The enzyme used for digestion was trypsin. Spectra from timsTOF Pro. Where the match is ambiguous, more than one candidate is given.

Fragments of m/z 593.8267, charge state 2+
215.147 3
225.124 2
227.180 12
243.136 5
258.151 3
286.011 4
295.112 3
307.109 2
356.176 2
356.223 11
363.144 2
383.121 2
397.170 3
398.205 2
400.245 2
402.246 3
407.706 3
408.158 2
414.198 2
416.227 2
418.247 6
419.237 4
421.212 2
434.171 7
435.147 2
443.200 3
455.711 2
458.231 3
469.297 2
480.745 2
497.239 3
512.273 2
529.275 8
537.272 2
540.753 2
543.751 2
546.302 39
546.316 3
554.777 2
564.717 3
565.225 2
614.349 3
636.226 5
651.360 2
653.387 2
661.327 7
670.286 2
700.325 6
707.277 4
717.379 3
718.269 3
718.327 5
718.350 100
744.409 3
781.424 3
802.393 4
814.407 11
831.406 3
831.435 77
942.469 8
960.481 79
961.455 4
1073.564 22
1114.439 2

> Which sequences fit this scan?
ILELGDQGSVR 99%

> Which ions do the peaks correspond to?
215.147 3 none
225.124 2 int. LE-H2O
227.180 12 b2
243.136 5 int. LE
258.151 3 none
286.011 4 none
295.112 3 none
307.109 2 none
356.176 2 none
356.223 11 b3
363.144 2 none
383.121 2 none
397.170 3 none
398.205 2 none
400.245 2 none
402.246 3 none
407.706 3 y8-NH3^2
408.158 2 none
414.198 2 int. LGDQ
416.227 2 y8^2
418.247 6 y4
419.237 4 none
421.212 2 none
434.171 7 none
435.147 2 none
443.200 3 none
455.711 2 none
458.231 3 none
469.297 2 b4
480.745 2 y9^2
497.239 3 none
512.273 2 none
529.275 8 y5-NH3
537.272 2 none
540.753 2 none
543.751 2 none
546.302 39 y5
546.316 3 none
554.777 2 none
564.717 3 none
565.225 2 none
614.349 3 none
636.226 5 none
651.360 2 none
653.387 2 none
661.327 7 y6
670.286 2 none
700.325 6 none
707.277 4 none
717.379 3 none
718.269 3 none
718.327 5 none
718.350 100 y7
744.409 3 none
781.424 3 none
802.393 4 none
814.407 11 y8-NH3
831.406 3 none
831.435 77 y8
942.469 8 y9-H2O
960.481 79 y9
961.455 4 none
1073.564 22 y10
1114.439 2 none